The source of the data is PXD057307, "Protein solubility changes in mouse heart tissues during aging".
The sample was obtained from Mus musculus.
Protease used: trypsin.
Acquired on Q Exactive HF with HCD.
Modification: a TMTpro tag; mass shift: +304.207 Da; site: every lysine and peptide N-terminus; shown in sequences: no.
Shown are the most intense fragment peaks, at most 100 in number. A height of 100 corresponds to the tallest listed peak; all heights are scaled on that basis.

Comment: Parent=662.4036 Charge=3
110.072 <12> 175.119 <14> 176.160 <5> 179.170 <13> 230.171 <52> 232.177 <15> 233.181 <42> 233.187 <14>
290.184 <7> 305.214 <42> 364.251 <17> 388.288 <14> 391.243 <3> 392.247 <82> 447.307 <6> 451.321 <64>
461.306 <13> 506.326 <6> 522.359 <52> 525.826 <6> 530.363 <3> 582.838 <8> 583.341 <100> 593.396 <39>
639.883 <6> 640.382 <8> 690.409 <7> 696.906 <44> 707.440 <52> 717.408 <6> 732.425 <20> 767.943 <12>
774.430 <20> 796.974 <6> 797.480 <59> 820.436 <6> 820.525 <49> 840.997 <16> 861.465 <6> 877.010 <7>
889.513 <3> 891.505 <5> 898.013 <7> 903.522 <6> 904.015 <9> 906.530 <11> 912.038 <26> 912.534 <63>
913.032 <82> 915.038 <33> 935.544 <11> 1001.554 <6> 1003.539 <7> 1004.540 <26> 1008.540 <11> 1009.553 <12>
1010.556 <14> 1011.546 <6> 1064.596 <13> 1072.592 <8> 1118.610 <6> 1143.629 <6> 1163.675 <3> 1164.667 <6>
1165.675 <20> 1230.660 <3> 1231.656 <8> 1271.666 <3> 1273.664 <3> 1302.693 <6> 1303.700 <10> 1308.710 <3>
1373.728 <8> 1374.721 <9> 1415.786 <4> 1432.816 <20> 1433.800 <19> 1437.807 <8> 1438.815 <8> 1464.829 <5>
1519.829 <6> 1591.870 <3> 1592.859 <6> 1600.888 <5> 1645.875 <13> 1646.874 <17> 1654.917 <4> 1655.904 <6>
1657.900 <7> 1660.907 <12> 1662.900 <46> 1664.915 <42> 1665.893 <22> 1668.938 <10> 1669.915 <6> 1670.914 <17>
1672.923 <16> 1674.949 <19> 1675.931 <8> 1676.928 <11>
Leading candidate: SPKEDINAAK
How sure: 99%
Alternative assignments: -
Precursor mass error: +5.8 ppm
Bonds covered: 8 of 9
Neutral mass: 1984.189 Da
Residues whose order the peaks leave open: P2-K3
Fragment annotation: tag ion 305.214; a1 364.251; b1 392.247; y1 451.321; b3++ 461.306; y2 522.359; b4++ 525.826; b5++ 583.341; y3 593.396; b6++ 639.883; b6++ M+1 640.382; y4-NH3 690.409; b7++ 696.906; y4 707.440; b8++ 732.425; b9++ 767.943; internal PKED 774.430; y9++ 797.480; y5 820.525; y6 935.544; y7 1064.596; b5 1165.675